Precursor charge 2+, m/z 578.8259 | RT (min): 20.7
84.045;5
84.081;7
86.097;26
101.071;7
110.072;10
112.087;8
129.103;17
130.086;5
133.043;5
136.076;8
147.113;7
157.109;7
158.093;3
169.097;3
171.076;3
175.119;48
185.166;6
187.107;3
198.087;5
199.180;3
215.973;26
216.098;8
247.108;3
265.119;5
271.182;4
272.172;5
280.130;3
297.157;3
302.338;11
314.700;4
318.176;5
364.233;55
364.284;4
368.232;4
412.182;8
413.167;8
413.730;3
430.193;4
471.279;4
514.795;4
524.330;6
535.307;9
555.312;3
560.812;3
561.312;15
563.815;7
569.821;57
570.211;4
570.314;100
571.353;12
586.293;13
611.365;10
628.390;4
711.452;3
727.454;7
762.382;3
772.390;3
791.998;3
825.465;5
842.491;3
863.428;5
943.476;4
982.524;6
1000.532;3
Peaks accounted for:
175.119 y(1) +R
628.390 y(5)
314.700 y(5)²⁺
727.454 y(6) +V
364.233 y(6)²⁺
842.491 y(7) +D
471.279 y(8)²⁺ +V
514.795 y(9)²⁺ +S
216.098 b(2) +QS
430.193 b(4) +VD
982.524 b(9)
157.109 y(1)-H2O
158.093 y(1)-NH3
524.330 y(4)-NH3
611.365 y(5)-NH3
825.465 y(7)-NH3
198.087 b(2)-H2O
297.157 b(3)-H2O
412.182 b(4)-H2O
413.167 b(4)-NH3
101.071 a(1)
569.821 precursor-H2O²⁺
570.314 precursor-NH3²⁺
169.097 internal-SV-H2O
187.107 internal-SV
84.045 imm Q-NH3
86.097 imm L/I
112.087 imm R-NH3
Likeliest peptide: QSVDVSPLRR [99%]
Bond coverage: 6 of 9
Taxon: Giardia duodenalis
Measured neutral mass: 1155.637 Da
Order not shown by the fragments: S6-R9

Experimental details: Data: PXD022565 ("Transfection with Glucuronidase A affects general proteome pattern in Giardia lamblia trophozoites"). Biological source: Giardia duodenalis assemblage B. Cleaved with trypsin. Note that the data were acquired on Q Exactive HF with HCD fragmentation.